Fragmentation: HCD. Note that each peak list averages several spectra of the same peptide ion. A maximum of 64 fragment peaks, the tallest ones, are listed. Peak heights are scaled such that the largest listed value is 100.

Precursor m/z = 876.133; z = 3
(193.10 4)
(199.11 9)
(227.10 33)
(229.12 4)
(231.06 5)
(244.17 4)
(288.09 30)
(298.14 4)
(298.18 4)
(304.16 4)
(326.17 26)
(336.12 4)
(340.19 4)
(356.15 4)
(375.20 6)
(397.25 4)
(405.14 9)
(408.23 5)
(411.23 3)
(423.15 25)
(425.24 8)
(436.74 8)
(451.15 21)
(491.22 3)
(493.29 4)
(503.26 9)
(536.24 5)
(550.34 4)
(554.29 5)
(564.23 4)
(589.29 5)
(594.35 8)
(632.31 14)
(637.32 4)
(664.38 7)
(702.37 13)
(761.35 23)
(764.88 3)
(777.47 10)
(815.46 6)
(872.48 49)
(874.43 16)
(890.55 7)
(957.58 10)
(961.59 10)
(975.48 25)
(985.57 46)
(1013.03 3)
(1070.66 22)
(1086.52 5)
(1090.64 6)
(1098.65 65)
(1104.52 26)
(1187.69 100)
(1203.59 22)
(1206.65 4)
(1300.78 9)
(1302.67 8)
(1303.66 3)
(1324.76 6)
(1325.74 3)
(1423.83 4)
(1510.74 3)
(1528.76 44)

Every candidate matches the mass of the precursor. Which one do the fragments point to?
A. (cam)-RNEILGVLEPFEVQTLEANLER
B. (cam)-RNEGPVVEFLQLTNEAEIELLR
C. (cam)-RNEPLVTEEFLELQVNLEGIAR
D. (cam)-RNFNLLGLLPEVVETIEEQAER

(D)

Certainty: very strong
Assigned peaks: 1098.65 is b9, 872.48 is b7, 985.57 is b8, 1528.76 is y13, 227.10 is int(PE), 1104.52 is y9, 326.17 is int(PEV), 975.48 is y8, 761.35 is y6, 1070.66 is a9, 1203.59 is y10, 874.43 is y7, 632.31 is y5, 702.37 is b5, 957.58 is a8, 199.11 is int(PE-CO), 503.26 is y4, 425.24 is int(PEVV), 436.74 is b7^2, 1302.67 is y11, 815.46 is b6, 1324.76 is b11, 375.20 is y3, 408.23 is b6^2, 554.29 is int(PEVVE), 1086.52 is y9-H2O, 589.29 is b4, 1423.83 is b12, 493.29 is b8^2, 304.16 is y2, 340.19 is int(LPE), 229.12 is b3-H2O^2, 1303.66 is y11 M+1, 764.88 is y13^2, 1325.74 is b11 M+1, 1510.74 is y13-H2O